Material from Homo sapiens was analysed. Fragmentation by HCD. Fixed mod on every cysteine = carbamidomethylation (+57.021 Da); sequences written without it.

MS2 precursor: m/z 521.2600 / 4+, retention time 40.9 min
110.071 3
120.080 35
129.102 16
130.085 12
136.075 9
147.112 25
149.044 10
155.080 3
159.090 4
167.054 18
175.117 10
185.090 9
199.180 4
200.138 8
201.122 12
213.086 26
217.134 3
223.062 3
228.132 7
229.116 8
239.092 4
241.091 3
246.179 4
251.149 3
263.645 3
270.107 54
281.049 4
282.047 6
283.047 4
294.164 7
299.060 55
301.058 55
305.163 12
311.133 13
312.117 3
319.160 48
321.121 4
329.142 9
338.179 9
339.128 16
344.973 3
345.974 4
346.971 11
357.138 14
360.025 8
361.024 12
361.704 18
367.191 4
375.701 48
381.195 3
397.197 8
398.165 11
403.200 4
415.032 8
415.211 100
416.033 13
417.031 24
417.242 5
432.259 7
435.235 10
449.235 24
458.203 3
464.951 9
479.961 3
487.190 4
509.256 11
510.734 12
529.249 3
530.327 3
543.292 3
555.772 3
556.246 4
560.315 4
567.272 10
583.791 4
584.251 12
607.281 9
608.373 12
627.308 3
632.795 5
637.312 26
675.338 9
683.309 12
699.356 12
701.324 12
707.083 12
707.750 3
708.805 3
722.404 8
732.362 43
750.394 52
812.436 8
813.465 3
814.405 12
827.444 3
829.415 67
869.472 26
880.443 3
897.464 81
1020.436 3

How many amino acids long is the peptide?
Peptide length = 18 residues.

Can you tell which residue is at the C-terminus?
K = lysine.

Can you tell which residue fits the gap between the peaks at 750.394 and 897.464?
A residue mass of 147.068, that of phenylalanine (F), matches the observed gap of 147.070.

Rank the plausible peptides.
RHSQQLFPDGSPGDQWVK, 99%

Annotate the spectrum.
ion	m/z
Imm-H	110.07
Imm-F	120.08
y1-H2O	129.10
y1-NH3	130.09
y1	147.11
internal PG	155.08
Imm-W	159.09
internal SP	185.09
internal PD	213.09
y2	246.18
internal PDG	270.11
b2	294.16
b5^2	319.16
internal PDGS	357.14
b6-NH3^2	367.19
b6^2	375.70
b3	381.20
internal PGDQ	398.17
y7^2	415.21
y3	432.26
b7^2	449.24
internal GDQW	487.19
b4	509.26
y4-NH3	543.29
y4	560.32
b10^2	583.79
b5	637.31
y5	675.34
internal PGDQWV	683.31
a6	722.40
y6	732.36
b6	750.39
y7	829.42
a7	869.47
b7-NH3	880.44
b7	897.46

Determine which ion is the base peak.
mz=415.211; ion=y7^2; description=the last 7 residues (PGDQWVK), charge 2+

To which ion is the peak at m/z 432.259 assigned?
The peak at m/z 432.259 belongs to y3, i.e. the last 3 residues (WVK), charge 1+.

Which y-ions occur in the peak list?
y1, y2, y3, y4, y5, y6 and y7.